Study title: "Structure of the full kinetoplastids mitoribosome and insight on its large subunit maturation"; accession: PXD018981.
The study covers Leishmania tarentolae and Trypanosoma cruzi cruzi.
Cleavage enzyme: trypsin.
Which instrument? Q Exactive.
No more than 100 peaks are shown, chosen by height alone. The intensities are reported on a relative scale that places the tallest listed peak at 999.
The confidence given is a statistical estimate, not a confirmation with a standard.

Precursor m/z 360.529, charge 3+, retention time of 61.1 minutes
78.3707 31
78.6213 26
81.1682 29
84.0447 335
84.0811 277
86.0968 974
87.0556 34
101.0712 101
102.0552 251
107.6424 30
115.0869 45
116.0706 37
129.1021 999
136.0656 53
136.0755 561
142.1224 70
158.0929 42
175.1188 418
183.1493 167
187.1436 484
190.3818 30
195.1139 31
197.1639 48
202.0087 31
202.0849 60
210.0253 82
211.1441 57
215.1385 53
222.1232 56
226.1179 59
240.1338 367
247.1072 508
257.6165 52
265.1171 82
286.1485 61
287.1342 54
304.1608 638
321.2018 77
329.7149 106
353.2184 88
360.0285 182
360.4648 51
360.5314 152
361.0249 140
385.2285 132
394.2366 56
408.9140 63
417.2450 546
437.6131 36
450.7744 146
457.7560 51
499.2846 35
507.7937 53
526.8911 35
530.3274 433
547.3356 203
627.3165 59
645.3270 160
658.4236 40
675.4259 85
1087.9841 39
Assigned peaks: 175.1188: y1, 304.1608: y2, 417.2450: y3, 530.3274: y4, 658.4236: y5, 329.7149: y5 2+, 394.2366: y6 2+, 158.0929: y1-NH3, 286.1485: y2-H2O, 287.1342: y2-NH3, 321.2018: y5-NH3 2+, 385.2285: y6-H2O 2+, 645.3270: b5-H2O, 102.0552: a1, 265.1171: a2, 360.5314: parent 3+, 84.0447: immonium E-H2O, 84.0811: immonium K-NH3, 86.0968: immonium L/I, 136.0755: immonium Y
Ranking:
#1 EYEKLLER | 99%
Modified residues: none; Monoisotopic mass: 1078.5659 Da; Share of listed intensity explained: 53%; Cleavages seen: 6 of 7; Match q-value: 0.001; Stretches of unproven order: E1-Y2